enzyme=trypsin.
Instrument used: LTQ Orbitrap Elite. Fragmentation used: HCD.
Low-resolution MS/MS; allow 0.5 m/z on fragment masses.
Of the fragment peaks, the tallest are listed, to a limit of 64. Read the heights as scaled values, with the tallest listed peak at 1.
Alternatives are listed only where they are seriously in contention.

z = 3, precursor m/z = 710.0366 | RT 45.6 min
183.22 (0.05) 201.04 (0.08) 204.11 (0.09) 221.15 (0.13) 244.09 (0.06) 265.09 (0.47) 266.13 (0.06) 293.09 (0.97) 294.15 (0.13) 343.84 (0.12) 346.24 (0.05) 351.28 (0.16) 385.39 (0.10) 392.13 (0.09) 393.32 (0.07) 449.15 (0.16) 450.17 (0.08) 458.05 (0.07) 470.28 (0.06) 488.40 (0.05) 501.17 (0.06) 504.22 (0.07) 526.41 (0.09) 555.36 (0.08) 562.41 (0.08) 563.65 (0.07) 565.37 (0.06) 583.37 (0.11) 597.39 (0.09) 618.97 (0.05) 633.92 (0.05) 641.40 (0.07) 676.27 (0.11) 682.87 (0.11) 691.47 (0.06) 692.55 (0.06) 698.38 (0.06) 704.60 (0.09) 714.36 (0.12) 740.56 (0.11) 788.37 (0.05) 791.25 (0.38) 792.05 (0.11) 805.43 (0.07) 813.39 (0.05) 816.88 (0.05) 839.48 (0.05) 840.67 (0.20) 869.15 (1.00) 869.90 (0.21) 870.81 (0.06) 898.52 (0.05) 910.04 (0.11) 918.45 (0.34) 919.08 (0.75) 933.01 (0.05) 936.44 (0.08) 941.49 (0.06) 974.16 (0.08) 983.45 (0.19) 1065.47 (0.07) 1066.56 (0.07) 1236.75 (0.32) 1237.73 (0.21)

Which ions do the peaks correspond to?
204.11 (y2) | 265.09 (a2) | 293.09 (b2) | 351.28 (y3) | 392.13 (b3) | 449.15 (b4) | 597.39 (y5) | 618.97 (y11^2+) | 682.87 (y12^2+) | 740.56 (y13^2+) | 791.25 (y14^2+) | 839.48 (y7) | 840.67 (y15^2+) | 869.15 (y16^2+) | 918.45 (y17^2+) | 974.16 (y18-H2O^2+) | 983.45 (y18^2+) | 1236.75 (y11) | 1237.73 (y11 isotope)

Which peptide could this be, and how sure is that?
{"YEVGVTDKPAQTELFVFGK": "99%"}

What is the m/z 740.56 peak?
The ion y13^2+ gives the peak at m/z 740.56; it corresponds to the last 13 residues (DKPAQTELFVFGK), charge 2+.

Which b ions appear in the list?
b2, b3 and b4.